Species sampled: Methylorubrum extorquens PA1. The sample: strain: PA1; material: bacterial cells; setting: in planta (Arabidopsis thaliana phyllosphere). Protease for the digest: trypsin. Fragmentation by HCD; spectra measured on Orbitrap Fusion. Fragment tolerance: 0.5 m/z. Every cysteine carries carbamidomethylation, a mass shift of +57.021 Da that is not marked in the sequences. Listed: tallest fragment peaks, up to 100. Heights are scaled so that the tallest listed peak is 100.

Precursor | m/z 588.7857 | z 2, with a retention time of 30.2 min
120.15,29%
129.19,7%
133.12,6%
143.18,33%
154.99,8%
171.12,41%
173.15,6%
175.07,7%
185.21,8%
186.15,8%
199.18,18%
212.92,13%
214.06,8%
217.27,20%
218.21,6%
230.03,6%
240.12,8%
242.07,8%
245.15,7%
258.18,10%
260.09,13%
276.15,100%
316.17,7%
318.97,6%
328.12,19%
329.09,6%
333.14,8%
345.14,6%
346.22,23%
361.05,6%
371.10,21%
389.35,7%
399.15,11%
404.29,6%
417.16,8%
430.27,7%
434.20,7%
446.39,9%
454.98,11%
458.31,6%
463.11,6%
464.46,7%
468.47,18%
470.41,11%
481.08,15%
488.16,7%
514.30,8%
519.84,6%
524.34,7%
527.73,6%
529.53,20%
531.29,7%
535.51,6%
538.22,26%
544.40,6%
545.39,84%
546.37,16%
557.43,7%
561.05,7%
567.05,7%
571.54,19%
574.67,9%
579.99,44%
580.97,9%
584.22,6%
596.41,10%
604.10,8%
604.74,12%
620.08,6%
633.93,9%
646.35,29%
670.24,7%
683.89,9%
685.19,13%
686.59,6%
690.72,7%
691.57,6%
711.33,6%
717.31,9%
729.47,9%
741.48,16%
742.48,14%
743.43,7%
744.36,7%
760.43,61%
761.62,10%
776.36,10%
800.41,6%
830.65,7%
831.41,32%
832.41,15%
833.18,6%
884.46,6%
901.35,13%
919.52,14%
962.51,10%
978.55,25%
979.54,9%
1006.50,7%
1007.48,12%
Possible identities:
#1 TPFANTPGDTR (high, 99%)
PTMs: none
Ions assigned: y2 276.15, y5 545.39, y7 760.43, prec-H2O^2+ 579.99, a2 171.12, y8 831.41, imm F 120.15, y6 646.35, y9 978.55, b3 346.22, b3-H2O 328.12, b2 199.18, y5 iso1 546.37, y8 iso1 832.41, b9 901.35, y2-H2O 258.18, y7 iso1 761.62, y9 iso1 979.54, b7 729.47, b4 417.16, b5-NH3 514.30, a4 389.35, y4-H2O 430.27, b5 531.29, y1 175.07, b9-NH3 884.46, b7-H2O 711.33